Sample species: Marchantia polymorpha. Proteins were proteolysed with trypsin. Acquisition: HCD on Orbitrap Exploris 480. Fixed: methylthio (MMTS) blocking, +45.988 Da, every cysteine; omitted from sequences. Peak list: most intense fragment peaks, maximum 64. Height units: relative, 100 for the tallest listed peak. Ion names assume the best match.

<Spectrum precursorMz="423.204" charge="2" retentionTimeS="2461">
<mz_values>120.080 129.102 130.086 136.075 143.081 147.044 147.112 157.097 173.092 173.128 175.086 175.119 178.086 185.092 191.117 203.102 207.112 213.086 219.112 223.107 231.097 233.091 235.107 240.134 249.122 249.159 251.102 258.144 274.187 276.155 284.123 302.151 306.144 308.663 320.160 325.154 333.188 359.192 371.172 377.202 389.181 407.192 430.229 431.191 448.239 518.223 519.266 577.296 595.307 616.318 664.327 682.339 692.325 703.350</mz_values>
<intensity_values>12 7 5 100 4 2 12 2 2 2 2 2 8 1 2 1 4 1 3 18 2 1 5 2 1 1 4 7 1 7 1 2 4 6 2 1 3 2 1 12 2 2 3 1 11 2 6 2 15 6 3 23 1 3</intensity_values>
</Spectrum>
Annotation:
147.112	y1 +K
276.155	y2 +E
377.202	y3 +T
448.239	y4 +A
595.307	y5 +F
682.339	y6 +S
251.102	b2 +YS
129.102	y1-H2O
130.086	y1-NH3
258.144	y2-H2O
359.192	y3-H2O
430.229	y4-H2O
577.296	y5-H2O
664.327	y6-H2O
233.091	b2-H2O
223.107	a2
173.092	int AT
191.117	int FA-CO
203.102	int TE-CO
207.112	int SF-CO
213.086	int TE-H2O
219.112	int FA
231.097	int TE
235.107	int SF
302.151	int FAT-H2O
306.144	int SFA
320.160	int FAT
407.192	int SFAT
120.080	immonium F
136.075	immonium Y
Putative IDs:
  YSFATEK 0.99
Modified residues: none; Chemical formula: C39H56N8O13; Monoisotopic mass: 844.3967 Da; Matched intensity: 82%; Bonds covered: 6 of 6; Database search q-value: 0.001; From protein: Uncharacterized protein (AXG93_3340s1180, A0A176VTT0); Species: Marchantia polymorpha